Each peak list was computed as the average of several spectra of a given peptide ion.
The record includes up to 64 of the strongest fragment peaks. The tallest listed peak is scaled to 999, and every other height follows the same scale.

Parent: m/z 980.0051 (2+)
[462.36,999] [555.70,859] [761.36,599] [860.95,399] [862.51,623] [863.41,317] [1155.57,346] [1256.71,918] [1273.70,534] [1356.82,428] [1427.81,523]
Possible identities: {"RPLETETAETQVAASVEK": "60%"}
Identified fragments: 462.36 y4 | 1256.71 b11

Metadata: The sample analysed here came from Zea mays. The spectra were recorded with HCD fragmentation. Fragment masses are of low resolution, good to about 0.5 m/z.